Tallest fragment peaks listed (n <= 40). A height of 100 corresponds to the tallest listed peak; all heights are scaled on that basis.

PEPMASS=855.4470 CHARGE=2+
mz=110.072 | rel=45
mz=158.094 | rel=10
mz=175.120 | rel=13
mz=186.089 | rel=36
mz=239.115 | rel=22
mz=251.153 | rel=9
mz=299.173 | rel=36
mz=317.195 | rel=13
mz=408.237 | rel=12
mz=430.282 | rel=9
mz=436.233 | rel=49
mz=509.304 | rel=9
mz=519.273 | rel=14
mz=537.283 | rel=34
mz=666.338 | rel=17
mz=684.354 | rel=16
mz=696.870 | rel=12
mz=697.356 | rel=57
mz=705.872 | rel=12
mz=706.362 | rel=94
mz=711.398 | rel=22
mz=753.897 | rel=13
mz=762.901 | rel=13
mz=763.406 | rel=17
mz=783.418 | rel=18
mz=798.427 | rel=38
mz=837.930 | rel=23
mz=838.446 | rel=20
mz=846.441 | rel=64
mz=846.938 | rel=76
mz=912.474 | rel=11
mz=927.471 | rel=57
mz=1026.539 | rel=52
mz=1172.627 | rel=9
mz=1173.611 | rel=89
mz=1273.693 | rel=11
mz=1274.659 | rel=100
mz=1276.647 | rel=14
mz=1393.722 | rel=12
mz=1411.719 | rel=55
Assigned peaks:
110.072	Imm-H
158.094	a(2)
175.120	y(1)
186.089	b(2)
239.115	internal HT
251.153	internal IH
299.173	b(3)
317.195	y(3)
408.237	a(4)
430.282	y(4)
436.233	b(4)
519.273	b(5)-H2O
537.283	b(5)
666.338	b(6)-H2O
684.354	b(6)
697.356	b(13)^2
706.362	y(13)^2
711.398	y(7)
753.897	y(14)-H2O^2
762.901	y(14)^2
763.406	y(14)^2 iso1
783.418	b(7)
798.427	y(8)
846.441	p-H2O^2
846.938	p-NH3^2
927.471	y(9)
1026.539	y(10)
1173.611	y(11)
1274.659	y(12)
1411.719	y(13)
Sequence: NAIHTFVQ(deam)SGSHLAAR - 0.99
Elemental formula: C74H116N24O23 | Precursor mass error: +8.7 ppm | Intensity explained: 89% | Taxon: Homo sapiens | Observed mass: 1708.879 Da | Residues the ladder does not order: N1-A2, G10-H12

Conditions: Taxonomy: Homo sapiens. Digestion protease: trypsin. For these spectra the fragmentation method was HCD.